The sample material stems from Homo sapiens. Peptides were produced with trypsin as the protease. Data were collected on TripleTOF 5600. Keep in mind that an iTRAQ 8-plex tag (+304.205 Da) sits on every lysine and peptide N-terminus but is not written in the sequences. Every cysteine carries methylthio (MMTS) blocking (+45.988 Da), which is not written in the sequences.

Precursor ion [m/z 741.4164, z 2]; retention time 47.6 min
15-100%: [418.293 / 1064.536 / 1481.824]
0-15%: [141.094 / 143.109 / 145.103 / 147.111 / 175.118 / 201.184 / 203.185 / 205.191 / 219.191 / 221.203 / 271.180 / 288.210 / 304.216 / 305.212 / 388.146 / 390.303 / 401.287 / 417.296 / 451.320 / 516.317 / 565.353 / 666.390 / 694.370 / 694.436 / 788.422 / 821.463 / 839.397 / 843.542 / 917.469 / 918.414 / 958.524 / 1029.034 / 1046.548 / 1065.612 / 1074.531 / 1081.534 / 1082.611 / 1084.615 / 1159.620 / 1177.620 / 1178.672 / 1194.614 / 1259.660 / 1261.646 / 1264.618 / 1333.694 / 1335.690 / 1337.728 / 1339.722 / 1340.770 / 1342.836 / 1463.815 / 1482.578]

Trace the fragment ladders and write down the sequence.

Charge 2+ and m/z 741.4164 put the neutral mass of the precursor at 1480.818 Da.

y series (read from the C-terminus; start 19.018, water plus a proton):
y1 175.118: +156.100 = R
y3 401.287: +226.169 = tentatively L/I + L/I
y4 516.317: +115.030 = D
y? 788.422: +272.105 = unidentified residues
y? 917.469: +129.047 = E
y? 1064.536: +147.067 = F
Whole peptide (MH+) minus the last y ion: 417.29 = L/I with the terminal +304.21

b ladder as read from the N-terminus, with a proton (1.007) as the base:
b1 418.293: +417.286 = L/I with the terminal +304.21
b? 1081.534: +663.241 = unidentified residues
b? 1194.614: +113.080 = L/I
Step from the last b ion to MH+ less water: 269.20 = possibly L/I + R (order not shown)

Between the cleavages of b 1194.614 and y 175.118, by the precursor mass: 113.10 = L/I

Reading, N- to C-terminus: LFE[272.105]DLLR (unresolved stretches are given as masses). Each L may be isoleucine.

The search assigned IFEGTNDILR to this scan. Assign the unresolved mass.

GTN accounts for the 272.105 gap (calc. 272.112).
The whole peptide comes to 1480.819 Da, against 1480.818 measured.

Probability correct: 0.99
Identified fragments:
mz,ion
1481.824,parent
418.293,b1
1064.536,y9
1177.620,b8-NH3
401.287,y3
175.118,y1
788.422,y7
390.303,a1
305.212,tag ion
271.180,y2-NH3
1081.534,b7
917.469,y8
388.146,internal GTND
516.317,y4
1194.614,b8